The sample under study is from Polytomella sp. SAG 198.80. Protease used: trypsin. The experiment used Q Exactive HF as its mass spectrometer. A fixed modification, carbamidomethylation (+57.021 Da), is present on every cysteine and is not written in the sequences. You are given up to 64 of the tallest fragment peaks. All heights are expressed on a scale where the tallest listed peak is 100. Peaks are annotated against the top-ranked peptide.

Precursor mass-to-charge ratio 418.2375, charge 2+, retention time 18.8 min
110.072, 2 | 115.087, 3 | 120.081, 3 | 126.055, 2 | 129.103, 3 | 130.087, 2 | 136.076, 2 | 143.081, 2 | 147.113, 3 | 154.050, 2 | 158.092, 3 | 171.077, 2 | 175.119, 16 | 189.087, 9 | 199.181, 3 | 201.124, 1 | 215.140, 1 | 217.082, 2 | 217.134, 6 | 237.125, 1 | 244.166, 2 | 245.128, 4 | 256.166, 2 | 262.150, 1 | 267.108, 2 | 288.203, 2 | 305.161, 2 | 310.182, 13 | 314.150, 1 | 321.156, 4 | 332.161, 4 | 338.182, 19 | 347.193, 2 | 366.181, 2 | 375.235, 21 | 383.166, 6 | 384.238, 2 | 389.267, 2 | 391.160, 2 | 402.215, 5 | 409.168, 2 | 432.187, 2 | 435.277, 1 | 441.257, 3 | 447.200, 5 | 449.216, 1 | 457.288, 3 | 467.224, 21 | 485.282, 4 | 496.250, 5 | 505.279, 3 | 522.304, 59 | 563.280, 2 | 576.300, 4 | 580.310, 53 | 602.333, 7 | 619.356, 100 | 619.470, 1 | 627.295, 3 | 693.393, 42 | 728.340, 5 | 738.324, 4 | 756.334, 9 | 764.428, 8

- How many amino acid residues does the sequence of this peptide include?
  Number of residues: 7.

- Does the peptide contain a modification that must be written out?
  No, none.

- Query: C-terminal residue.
  R, arginine.

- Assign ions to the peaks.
  115.087  a2
136.076  immonium Y
143.081  b2
158.092  y1-NH3
175.119  y1
256.166  b3
321.156  y2-NH3
338.182  y2
449.216  y3-H2O
467.224  y3
563.280  y4-NH3
580.310  y4
693.393  y5
764.428  y6

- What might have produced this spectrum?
  1) AALLEYR: almost certain, 99%